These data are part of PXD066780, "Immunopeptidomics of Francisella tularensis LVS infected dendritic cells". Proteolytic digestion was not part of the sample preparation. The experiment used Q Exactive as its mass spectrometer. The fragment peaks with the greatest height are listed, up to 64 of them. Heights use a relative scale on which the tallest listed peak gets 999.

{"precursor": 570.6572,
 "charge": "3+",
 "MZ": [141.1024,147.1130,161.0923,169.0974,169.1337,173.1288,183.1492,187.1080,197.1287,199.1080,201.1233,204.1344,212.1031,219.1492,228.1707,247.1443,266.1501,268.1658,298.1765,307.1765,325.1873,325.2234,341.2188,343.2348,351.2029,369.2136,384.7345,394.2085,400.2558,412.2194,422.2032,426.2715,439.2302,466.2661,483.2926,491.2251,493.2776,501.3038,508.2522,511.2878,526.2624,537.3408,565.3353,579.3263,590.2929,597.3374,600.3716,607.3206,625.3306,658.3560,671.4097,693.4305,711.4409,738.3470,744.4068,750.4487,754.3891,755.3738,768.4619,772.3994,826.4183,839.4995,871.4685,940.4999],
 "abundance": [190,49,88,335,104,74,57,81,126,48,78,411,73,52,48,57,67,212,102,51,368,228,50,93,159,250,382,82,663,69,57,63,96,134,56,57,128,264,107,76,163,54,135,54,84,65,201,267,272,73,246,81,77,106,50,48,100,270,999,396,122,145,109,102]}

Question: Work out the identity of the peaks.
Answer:
768.46	y8
400.26	y4
204.13	y2
772.40	b7
384.73	y8(2+)
325.19	b3
169.10	internal AP
625.33	b6
755.37	b7-17
607.32	b6-18
501.30	y5
369.21	internal PAVT
671.41	y7
325.22	internal PVK
268.17	internal VAP
600.37	y6
141.10	internal AP-28
526.26	b5
839.50	y9
565.34	internal PAVTPV
466.27	internal PAVTP
197.13	internal PV
871.47	b8
508.25	b5-18
169.13	internal PV-28
298.18	internal VTP
754.39	b7-18
439.23	b4
187.11	y2-17
201.12	internal VT
511.29	internal PLNSV
173.13	internal VT-28
658.36	internal PLNSVF
212.10	b2
412.22	internal PLNS
597.34	a6
426.27	internal TPVK
247.14	internal VF
422.20	b4-17
483.29	y5-18
219.15	internal VF-28
307.18	b3-18
744.41	a7
199.11	internal TP
750.45	y8-18
228.17	internal VK

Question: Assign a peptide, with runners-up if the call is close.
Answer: NPLNSVFVAPAVTPVKG (confidence 0.99)

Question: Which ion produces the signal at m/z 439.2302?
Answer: The signal at m/z 439.2302 corresponds to b4, namely the first 4 residues (NPLN), charge 1+.

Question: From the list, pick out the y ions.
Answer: y2, y4, y5, y6, y7, y8 and y9.